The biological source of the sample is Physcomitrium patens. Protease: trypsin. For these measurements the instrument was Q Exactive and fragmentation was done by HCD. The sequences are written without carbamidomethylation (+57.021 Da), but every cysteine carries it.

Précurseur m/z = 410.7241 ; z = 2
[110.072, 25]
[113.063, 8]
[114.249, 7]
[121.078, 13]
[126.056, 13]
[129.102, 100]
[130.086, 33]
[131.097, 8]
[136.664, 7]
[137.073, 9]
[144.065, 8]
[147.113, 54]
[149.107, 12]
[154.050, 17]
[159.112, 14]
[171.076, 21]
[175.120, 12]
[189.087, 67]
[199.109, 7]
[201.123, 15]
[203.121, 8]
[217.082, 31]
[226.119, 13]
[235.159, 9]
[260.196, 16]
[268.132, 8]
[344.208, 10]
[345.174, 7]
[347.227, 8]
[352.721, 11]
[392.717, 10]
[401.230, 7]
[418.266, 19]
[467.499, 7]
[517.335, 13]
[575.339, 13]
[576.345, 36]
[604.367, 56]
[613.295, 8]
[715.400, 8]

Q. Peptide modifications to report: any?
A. The answer is no.

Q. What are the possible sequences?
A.
1) SESVGTIK [0.98]

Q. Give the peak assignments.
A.
ion	m/z
y1-18	129.102
y1-17	130.086
y1	147.113
a2	189.087
y4-17^2	201.123
b2	217.082
y2	260.196
internal SVGT	345.174
y4	418.266
y5	517.335
y6	604.367
y7-18	715.400

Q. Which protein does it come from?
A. CCT-theta (LOC112292691, A9U1I5), residues 230 to 237.

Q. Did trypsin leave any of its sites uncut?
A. No, none.

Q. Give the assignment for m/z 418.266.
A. The peak at m/z 418.266 is y4: the last 4 residues (GTIK), charge 1+.